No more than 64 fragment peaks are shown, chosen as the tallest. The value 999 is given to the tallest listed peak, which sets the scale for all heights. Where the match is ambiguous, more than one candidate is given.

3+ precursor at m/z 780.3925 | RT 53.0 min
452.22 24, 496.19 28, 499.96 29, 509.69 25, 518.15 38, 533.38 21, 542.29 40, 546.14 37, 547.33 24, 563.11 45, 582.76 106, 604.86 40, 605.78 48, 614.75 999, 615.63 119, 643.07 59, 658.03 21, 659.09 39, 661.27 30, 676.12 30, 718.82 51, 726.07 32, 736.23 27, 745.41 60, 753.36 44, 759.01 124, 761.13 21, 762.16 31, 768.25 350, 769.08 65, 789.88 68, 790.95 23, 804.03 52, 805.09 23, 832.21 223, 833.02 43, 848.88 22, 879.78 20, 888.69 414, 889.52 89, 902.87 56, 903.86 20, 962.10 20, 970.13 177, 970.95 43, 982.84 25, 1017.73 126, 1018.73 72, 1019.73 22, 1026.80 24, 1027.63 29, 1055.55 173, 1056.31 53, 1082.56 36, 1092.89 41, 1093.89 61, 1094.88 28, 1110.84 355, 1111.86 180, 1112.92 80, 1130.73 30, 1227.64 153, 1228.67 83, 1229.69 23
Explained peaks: 614.75 y9²⁺ | 888.69 y14²⁺ | 768.25 y12²⁺ | 832.21 y13²⁺ | 718.82 b13²⁺ | 563.11 b5 | 604.86 b11²⁺ | 546.14 b5-NH3 | 1027.63 y16²⁺ | 496.19 y3 | 848.88 b15²⁺
Call: LDGNYLKPPIPLDLM[Oxidation]M[Oxidation]C[Propionamide]FR - 0.99
Modifications: oxidation on M15, oxidation on M16 and propionamide on C17
Chemical formula: C105H167N25O29S3
Calculated monoisotopic mass: 2338.1524 Da
Species: Homo sapiens
Residues the ladder does not order: L1-G3, N4-Y5, P8-I10, L12-D13, L14-M15, C17-R19

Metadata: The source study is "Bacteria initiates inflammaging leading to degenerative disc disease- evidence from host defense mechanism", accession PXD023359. Organism(s): Homo sapiens. Recorded for this sample: clinical group: normal disc. Proteins were proteolysed with trypsin. Mass spectrometer: LTQ Orbitrap Velos. Fragmentation method: CID. MS2 resolution: low (0.5 m/z tolerance).